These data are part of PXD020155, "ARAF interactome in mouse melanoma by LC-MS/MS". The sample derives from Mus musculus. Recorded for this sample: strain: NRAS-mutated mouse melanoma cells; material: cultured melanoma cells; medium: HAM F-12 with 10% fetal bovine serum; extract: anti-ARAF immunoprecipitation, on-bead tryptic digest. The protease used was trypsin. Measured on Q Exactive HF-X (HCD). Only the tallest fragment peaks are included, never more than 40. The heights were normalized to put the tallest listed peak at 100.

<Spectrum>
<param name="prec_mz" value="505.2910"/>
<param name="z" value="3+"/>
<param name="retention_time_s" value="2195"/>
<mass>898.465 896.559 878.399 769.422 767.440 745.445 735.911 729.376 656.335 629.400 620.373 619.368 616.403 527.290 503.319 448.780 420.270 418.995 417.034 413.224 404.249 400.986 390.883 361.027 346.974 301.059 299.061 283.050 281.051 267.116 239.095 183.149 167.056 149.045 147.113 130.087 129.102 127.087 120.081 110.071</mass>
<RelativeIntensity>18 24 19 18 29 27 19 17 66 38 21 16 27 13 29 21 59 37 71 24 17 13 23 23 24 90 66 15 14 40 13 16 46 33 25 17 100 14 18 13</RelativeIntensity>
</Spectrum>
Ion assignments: 147.11 [y1 +K], 404.25 [y3 +KE], 503.32 [y4 +V], 616.40 [y5 +I], 745.45 [y6 +E], 527.29 [b4], 656.34 [b5 +E], 769.42 [b6 +I], 898.47 [b7 +E], 129.10 [y1-H2O], 130.09 [y1-NH3]
Best hit: QRLEEIEIVKEK
Certainty: confident
Runners-up: none
Modified residues: none; Elemental formula: C66H116N18O22; Calculated mass: 1512.8512 Da; Error: +0.0 ppm; Bond coverage: 7 of 11; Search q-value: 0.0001; Protein's organism: Mus musculus